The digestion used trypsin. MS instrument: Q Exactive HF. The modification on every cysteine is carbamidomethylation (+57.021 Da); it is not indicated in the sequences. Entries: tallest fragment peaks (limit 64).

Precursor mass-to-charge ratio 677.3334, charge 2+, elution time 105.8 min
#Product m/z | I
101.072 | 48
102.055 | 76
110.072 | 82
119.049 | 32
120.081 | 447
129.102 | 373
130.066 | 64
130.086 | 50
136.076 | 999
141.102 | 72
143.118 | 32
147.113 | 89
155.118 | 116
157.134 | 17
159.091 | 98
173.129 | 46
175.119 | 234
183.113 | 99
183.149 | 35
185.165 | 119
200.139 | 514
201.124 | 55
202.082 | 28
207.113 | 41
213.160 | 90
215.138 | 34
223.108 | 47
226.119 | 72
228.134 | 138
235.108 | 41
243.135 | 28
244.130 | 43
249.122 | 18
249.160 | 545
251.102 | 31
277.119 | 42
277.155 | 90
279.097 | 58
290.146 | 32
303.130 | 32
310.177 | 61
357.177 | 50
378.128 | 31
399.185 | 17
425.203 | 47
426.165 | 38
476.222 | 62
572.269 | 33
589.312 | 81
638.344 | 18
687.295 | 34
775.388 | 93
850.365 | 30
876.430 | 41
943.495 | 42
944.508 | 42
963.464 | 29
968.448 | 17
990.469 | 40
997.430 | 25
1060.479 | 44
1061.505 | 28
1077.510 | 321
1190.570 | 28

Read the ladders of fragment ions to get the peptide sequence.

Precursor at m/z 677.3334 and 2+, hence neutral mass 1352.652 Da.

Reading the y ions from the C-terminus, with water plus a proton (19.018) as the start:
y1 175.119: +156.101 = R
y2 290.146: +115.027 = D
y3 476.222: +186.076 = W
y4 589.312: +113.090 = L/I
y5 775.388: +186.076 = W
y6 876.430: +101.042 = T
y7 990.469: +114.039 = N
y8 1077.510: +87.041 = S
From the last y ion up to MH+: 276.15 = a gap that could be L/I + Y

From these steps alone: {276.15}SNTWLWDR. L stands for leucine or isoleucine, which have the same mass.

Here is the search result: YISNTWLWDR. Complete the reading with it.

276.15: YI, 276.147 by calculation
Total: 1352.651 Da calculated, 1352.652 Da from the precursor.

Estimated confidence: 99%
Fragment assignments: Y immonium 136.08, a2 249.16, y8 1077.51, y1 175.12, int. IS-H2O 183.11, W immonium 159.09, y5 775.39, b2 277.16, y4 589.31, y3 476.22, int. IS 201.12, int. IS-CO 173.13, y8-NH3 1060.48, y6 876.43, y7 990.47, y2 290.15, int. SNT 303.13, int. SN 202.08